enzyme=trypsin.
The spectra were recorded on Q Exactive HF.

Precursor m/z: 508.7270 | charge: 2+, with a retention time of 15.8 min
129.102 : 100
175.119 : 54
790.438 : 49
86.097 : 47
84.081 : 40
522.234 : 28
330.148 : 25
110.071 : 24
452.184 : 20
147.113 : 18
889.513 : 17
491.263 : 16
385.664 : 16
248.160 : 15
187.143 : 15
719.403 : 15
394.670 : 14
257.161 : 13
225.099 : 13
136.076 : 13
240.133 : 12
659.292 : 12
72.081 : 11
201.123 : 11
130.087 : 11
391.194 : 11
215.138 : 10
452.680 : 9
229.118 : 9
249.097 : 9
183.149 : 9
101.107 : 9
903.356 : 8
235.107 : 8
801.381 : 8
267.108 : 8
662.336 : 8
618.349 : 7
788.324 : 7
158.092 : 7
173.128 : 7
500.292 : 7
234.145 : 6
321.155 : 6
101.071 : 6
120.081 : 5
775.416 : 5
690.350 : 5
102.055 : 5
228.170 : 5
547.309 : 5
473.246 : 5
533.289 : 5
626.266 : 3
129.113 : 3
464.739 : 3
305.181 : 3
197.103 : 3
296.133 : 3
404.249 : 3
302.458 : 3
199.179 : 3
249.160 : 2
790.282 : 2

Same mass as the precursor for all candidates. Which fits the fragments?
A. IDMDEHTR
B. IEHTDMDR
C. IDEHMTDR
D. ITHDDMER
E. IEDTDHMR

C. The matched b and y ions number 6 for A, 3 for B, 11 for C, 4 for D and 5 for E.

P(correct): 99%
Annotated peaks: 86.10 (imm L/I), 102.06 (imm E), 110.07 (imm H), 129.11 (imm R), 158.09 (y1-NH3), 175.12 (y1), 201.12 (a2), 229.12 (b2), 330.15 (y5^2), 385.66 (y6-H2O^2), 391.19 (y3), 394.67 (y6^2), 452.18 (y7^2), 522.23 (y4), 626.27 (b5), 659.29 (y5), 788.32 (y6), 903.36 (y7)